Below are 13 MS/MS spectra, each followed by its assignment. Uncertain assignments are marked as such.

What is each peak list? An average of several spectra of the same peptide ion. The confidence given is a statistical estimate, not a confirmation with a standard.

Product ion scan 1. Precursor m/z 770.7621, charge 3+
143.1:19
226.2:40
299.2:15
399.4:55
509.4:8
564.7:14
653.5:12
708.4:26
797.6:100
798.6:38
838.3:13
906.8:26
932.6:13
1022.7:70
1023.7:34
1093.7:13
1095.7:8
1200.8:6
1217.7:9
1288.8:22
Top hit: AVQAEHQPALTAAPKPPALPFR
Probability: 90%
Elemental formula: C106H168N30O28; Share of listed intensity explained: 85%; Order taken from the database: A1-Q3, A4-E5, Q7-A9, L10-A12, P14-K15, P16-R22
Peak labels: 797.6 y7, 399.4 y7++, 1022.7 y9, 1093.7 y10, 838.3 y16++, 906.8 y17++, 299.2 b3, 932.6 b9, 1217.7 b12, 1288.8 b13, 708.4 y20-H2O+++, 1200.8 b12-NH3, 143.1 a2, 798.6 y7 M+1, 1023.7 y9 M+1

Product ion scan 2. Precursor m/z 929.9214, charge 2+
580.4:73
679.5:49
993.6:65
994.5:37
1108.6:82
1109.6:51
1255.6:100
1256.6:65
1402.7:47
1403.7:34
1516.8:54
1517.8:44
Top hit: DAGVNFFDNAEVYANGR
Probability: 90%
Elemental formula: C81H115N23O28; Share of listed intensity explained: 100%; Order taken from the database: D1-V4, N9-E11, Y13-R17
Peak labels: 580.4 y5, 679.5 y6, 993.6 y9, 1108.6 y10, 1255.6 y11, 1402.7 y12, 1516.8 y13, 994.5 y9 M+1, 1109.6 y10 M+1, 1256.6 y11 M+1, 1403.7 y12 M+1, 1517.8 y13 M+1

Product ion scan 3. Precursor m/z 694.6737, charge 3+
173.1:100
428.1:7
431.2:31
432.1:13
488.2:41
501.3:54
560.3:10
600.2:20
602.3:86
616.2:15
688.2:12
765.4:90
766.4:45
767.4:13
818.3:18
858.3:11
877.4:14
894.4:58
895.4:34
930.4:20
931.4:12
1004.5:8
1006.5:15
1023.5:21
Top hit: AEEPWFGIEQ(+0.98)EYTLLQK
Probability: 85%
Elemental formula: C97H140N20O31; Share of listed intensity explained: 72%; Order taken from the database: A1-I8, L14-K17
Peak labels: 501.3 y4, 602.3 y5, 765.4 y6, 894.4 y7, 1023.5 y8, 930.4 b8, 173.1 a2, 877.4 y7-NH3 or y14++, 766.4 y6 M+1, 895.4 y7 M+1, 931.4 b8 M+1

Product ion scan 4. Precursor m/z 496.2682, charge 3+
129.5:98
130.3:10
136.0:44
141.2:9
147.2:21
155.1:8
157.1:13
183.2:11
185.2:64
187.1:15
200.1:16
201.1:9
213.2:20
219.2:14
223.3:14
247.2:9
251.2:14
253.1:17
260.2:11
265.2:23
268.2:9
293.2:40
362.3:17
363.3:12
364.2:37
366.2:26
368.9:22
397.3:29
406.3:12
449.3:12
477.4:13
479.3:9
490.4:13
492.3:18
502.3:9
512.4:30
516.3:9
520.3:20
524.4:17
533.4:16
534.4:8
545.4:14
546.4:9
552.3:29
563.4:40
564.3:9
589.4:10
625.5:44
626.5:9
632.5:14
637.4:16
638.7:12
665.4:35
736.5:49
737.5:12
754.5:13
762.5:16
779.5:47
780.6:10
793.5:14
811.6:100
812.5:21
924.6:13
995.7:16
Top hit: AKYEAIGELDHIK
Probability: 99%
Elemental formula: C67H107N17O21; Share of listed intensity explained: 34%; Order taken from the database: A1-K2, Y3-E4
Peak labels: 147.2 y1, 260.2 y2, 397.3 y3, 512.4 y4, 625.5 y5, 754.5 y6, 811.6 y7, 406.3 y7++, 924.6 y8, 995.7 y9, 200.1 b2, 492.3 b4, 563.4 b5, 545.4 b5-H2O, 479.3 b9-H2O++, 136.0 imm Y, 564.3 b5 M+1, 626.5 y5 M+1, 812.5 y7 M+1

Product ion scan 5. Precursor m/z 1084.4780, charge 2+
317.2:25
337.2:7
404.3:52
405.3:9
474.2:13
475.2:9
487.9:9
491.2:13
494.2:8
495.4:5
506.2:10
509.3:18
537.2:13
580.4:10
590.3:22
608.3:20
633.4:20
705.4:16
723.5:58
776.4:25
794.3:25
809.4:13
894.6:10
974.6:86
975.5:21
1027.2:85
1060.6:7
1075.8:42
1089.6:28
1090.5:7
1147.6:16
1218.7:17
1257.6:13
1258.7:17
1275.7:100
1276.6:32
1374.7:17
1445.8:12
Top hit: DGGSGYADAVGEDGRGAGGDSLGK
Probability: 99%
Elemental formula: C86H134N28O38; Share of listed intensity explained: 87%; Order taken from the database: G2-Y6, G14-A17, G18-D20, S21-K24
Peak labels: 404.3 y4, 633.4 y7, 974.6 y11, 1089.6 y12, 1218.7 y13, 1275.7 y14, 1374.7 y15, 1445.8 y16, 1027.2 y23++, 537.2 b6, 608.3 b7, 794.3 b9, 1257.6 y14-H2O, 1258.7 y14-NH3, 590.3 b7-H2O, 705.4 b8-H2O, 776.4 b9-H2O, 509.3 a6, 580.4 a7, 317.2 b4 or y3, 723.5 y16++ or b8, 1075.8 precursor-H2O++, 405.3 y4 M+1, 975.5 y11 M+1, 1090.5 y12 M+1, 1276.6 y14 M+1

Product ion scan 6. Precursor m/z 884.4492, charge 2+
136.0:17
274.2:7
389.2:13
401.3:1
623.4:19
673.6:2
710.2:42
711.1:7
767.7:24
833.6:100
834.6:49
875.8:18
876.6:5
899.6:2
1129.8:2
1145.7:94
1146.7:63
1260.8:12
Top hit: AYDGTDPSKPIYVSVR
Probability: 90%
Elemental formula: C79H122N20O26; Share of listed intensity explained: 96%; Order taken from the database: A1-Y2, G4-T5, P7-K9, P10-S14, V15-R16
Peak labels: 274.2 y2, 833.6 y7, 1145.7 y10, 1260.8 y11, 710.2 y13++, 767.7 y14++, 389.2 b4-H2O, 623.4 y5 or b6, 875.8 precursor-H2O++, 136.0 imm Y, 834.6 y7 M+1, 1146.7 y10 M+1

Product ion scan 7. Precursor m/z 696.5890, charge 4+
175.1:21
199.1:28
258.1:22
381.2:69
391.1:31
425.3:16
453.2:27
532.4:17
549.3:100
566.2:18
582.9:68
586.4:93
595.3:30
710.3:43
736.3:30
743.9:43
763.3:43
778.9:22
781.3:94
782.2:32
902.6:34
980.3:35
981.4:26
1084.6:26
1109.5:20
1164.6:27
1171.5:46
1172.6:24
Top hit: EVSHAADAAQETSTTISNGNLHPAPHK
Probability: 90%
Elemental formula: C116H183N37O43; Share of listed intensity explained: 75%; Order taken from the database: E1-H4, A9-Q10, T12-S13, T14-I16, N18-H22, P23-A24, P25-K27
Peak labels: 381.2 y3, 549.3 y5, 1084.6 y10, 1171.5 y11, 586.4 y11++, 743.9 y14++, 902.6 y17++, 453.2 b4, 595.3 b6, 710.3 b7, 781.3 b8, 391.1 b8++, 980.3 b10, 1109.5 b11, 763.3 b8-H2O, 782.2 b8 M+1, 981.4 b10 M+1, 1172.6 y11 M+1

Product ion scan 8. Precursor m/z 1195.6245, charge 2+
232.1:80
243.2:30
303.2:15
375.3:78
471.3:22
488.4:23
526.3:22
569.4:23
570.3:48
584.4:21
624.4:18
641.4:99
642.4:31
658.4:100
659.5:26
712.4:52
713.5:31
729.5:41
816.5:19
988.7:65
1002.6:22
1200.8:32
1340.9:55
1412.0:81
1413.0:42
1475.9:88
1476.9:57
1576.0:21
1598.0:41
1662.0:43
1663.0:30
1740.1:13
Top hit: C(+57.02)ALQNAASVAGM(+15.99)VLTTQAIVVEK
Probability: 90%
Elemental formula: C101H176N28O34S2; Share of listed intensity explained: 67%; Order taken from the database: C1-A2, L3-A7, A10-M12, V13-L14, T15-V20, V21-K23
Peak labels: 375.3 y3, 988.7 y9, 1200.8 y11, 1475.9 y14, 1662.0 y16, 232.1 b2, 729.5 b7, 816.5 b8, 569.4 b5-H2O, 570.3 b5-NH3, 641.4 b6-NH3, 712.4 b7-NH3, 658.4 b6 or y6, 642.4 b6-NH3 M+1, 713.5 b7-NH3 M+1, 1476.9 y14 M+1, 1663.0 y16 M+1

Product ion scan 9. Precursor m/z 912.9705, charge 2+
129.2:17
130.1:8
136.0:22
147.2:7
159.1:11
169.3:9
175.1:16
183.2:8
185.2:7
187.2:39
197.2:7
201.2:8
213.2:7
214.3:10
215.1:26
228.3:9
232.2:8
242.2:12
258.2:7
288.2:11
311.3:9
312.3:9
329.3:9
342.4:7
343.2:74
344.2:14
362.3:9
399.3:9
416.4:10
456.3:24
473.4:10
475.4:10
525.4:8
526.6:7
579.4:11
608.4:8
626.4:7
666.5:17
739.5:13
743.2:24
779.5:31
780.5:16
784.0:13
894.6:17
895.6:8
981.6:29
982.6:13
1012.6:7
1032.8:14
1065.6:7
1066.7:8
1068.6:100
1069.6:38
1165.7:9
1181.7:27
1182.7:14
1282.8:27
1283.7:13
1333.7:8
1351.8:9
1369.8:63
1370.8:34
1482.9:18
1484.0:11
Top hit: DVQISTISSDLSYQLR
Probability: 99%
Elemental formula: C78H129N21O29; Share of listed intensity explained: 69%; Order taken from the database: D1-V2
Peak labels: 175.1 y1, 288.2 y2, 416.4 y3, 579.4 y4, 666.5 y5, 779.5 y6, 894.6 y7, 981.6 y8, 1068.6 y9, 1181.7 y10, 1282.8 y11, 1369.8 y12, 1482.9 y13, 215.1 b2, 343.2 b3, 456.3 b4, 399.3 y3-NH3, 1351.8 y12-H2O, 197.2 b2-H2O, 525.4 b5-H2O, 626.4 b6-H2O, 739.5 b7-H2O, 187.2 a2, 780.5 y6 M+1, 895.6 y7 M+1, 982.6 y8 M+1, 1069.6 y9 M+1, 1182.7 y10 M+1, 1283.7 y11 M+1, 1370.8 y12 M+1, 1484.0 y13 M+1

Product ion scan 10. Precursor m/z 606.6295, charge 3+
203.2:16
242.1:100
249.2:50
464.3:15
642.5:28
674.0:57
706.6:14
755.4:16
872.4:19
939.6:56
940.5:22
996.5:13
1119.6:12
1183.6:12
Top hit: DSGVLYEDPHIQIGM(+15.99)K
Probability: 90%
Elemental formula: C79H124N20O27S; Share of listed intensity explained: 64%; Order taken from the database: D1-S2, G3-L5, E7-D8, P9-Q12, I13-K16
Peak labels: 464.3 y4, 939.6 y8, 1183.6 y10, 674.0 y11++, 203.2 b2, 242.1 b3-H2O, 940.5 y8 M+1

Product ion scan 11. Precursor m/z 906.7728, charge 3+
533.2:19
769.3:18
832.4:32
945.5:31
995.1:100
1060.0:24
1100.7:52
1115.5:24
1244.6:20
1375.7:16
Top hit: EPEVM(+15.99)QGYGVRPDAEVLDAIDTAAR
Probability: 60%
Peak labels: 533.2 y5, 832.4 y8, 945.5 y9, 995.1 y19++, 769.3 b7-H2O, 1244.6 y12 or b11-H2O

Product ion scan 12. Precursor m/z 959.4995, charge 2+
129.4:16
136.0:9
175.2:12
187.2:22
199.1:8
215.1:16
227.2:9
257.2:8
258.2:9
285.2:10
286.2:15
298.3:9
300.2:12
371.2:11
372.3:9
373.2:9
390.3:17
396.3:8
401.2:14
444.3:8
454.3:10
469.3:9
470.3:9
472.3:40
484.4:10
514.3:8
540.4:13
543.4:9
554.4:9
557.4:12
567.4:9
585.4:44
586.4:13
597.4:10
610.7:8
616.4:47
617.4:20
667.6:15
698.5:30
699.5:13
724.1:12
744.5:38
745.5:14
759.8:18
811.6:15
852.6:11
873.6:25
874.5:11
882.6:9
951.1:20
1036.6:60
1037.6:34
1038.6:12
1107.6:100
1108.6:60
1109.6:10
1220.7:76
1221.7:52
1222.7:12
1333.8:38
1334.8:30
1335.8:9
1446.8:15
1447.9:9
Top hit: DVADALLLAYEKPEASGR
Probability: 99%
Elemental formula: C84H136N22O29; Share of listed intensity explained: 80%; Order taken from the database: D1-V2, P13-E14, A15-G17
Peak labels: 175.2 y1, 390.3 y4, 616.4 y6, 744.5 y7, 873.6 y8, 1036.6 y9, 1107.6 y10, 554.4 y10++, 1220.7 y11, 1333.8 y12, 667.6 y12++, 1446.8 y13, 724.1 y13++, 759.8 y14++, 852.6 y16++, 215.1 b2, 286.2 b3, 401.2 b4, 472.3 b5, 585.4 b6, 698.5 b7, 811.6 b8, 882.6 b9, 454.3 b5-H2O, 567.4 b6-H2O, 187.2 a2, 258.2 a3, 444.3 a5, 557.4 a6, 586.4 b6 M+1, 617.4 y6 M+1, 699.5 b7 M+1, 745.5 y7 M+1, 874.5 y8 M+1, 1037.6 y9 M+1, 1108.6 y10 M+1, 1221.7 y11 M+1, 1334.8 y12 M+1, 1447.9 y13 M+1

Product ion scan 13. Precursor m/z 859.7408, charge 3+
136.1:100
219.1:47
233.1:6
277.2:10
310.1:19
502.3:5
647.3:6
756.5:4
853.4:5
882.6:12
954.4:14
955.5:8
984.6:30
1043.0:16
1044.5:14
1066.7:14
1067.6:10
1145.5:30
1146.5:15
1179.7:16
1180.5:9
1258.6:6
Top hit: AFYLDGFNLM(+15.99)AHNLSSGADNLYK
Probability: 90%
Elemental formula: C116H169N29O36S; Share of listed intensity explained: 62%; Order taken from the database: A1-F2, Y3-D5, G6-F7, N8-L14, S15-L21, Y22-K23
Peak labels: 310.1 y2, 954.4 y9, 882.6 y16++, 984.6 y18++, 1179.7 y21++, 219.1 b2, 136.1 imm Y, 955.5 y9 M+1

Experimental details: The sample was sourced from Zea mays. Spectra were acquired by HCD fragmentation. MS2 resolution: low (0.5 m/z tolerance).